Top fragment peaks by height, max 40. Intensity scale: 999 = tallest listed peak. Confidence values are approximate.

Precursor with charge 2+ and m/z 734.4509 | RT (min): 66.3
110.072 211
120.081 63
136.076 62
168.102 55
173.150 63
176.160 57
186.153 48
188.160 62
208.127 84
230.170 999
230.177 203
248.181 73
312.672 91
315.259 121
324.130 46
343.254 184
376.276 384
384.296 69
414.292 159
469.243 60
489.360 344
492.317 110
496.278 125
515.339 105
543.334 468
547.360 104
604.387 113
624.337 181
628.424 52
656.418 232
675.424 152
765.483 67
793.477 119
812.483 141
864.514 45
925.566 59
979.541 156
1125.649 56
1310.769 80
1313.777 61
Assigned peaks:
376.276  y1
489.360  y2
604.387  y3
675.424  y4
812.483  y5
925.566  y6
1125.649  y8
343.254  b1
414.292  b2
543.334  b3
656.418  b4
793.477  b5
864.514  b6
979.541  b7
315.259  a1
515.339  a3
628.424  a4
765.483  a5
324.130  int HAD
110.072  Imm-H
230.170  whole tag
Candidate peptides: {"[+229.1629]-LAELHADLK[+229.1629]": "99%"}
Modifications: a TMT 6/10/11-plex tag on the N-terminus and a TMT 6/10/11-plex tag on K9
Chemical formula: C61[13C]8H116N14[15N]2O18
Share of listed intensity explained: 72%
Cleavages seen: 8 of 8
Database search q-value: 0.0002
From protein: Alpha-2-macroglobulin receptor-associated protein (LRPAP1, P30533)
Protein positions: 76-84
Organism: Homo sapiens
Residues the ladder does not order: none

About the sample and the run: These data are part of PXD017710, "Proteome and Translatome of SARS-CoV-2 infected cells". The sample material stems from Homo sapiens. Sample conditions: run type: fraction series; material: cells; fraction: 4. The digest was prepared with trypsin. Instrument and fragmentation method: Q Exactive HF, HCD.